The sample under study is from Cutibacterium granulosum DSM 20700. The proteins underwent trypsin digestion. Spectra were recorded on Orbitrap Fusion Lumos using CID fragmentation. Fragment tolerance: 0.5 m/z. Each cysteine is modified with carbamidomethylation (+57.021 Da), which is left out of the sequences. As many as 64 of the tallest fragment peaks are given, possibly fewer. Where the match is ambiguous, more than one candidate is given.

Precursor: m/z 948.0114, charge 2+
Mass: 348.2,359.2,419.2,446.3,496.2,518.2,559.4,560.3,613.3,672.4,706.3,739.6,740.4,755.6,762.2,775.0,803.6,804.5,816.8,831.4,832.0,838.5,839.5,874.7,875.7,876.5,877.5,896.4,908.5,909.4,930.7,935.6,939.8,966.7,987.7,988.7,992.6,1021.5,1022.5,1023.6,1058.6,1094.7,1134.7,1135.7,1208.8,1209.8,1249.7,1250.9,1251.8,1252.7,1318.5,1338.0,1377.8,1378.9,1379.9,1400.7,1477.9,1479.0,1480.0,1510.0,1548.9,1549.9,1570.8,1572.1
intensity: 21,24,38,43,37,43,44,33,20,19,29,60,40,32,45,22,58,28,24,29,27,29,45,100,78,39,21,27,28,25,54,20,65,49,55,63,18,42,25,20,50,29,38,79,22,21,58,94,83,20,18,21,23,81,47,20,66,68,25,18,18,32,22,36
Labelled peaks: 446.3: y4 | 559.4: y5 | 672.4: y6 | 803.6: y7 | 874.7: y8 | 987.7: y9 | 1134.7: y10 | 1249.7: y11 | 1377.8: y12 | 518.2: b5 | 908.5: b8 | 1021.5: b9 | 359.2: y3 or a4 | 804.5: y7 isotope | 1022.5: b9 isotope
Peptide call: GTLDMKDFLAMILSAIR 0.99
Chemical formula: C84H143N21O24S2; Precursor mass error: +1.4 ppm; Cleavages seen: 9 of 16; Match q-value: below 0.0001; Precursor neutral mass: 1894.008 Da; Residues whose order the peaks leave open: G1-M5, S14-R17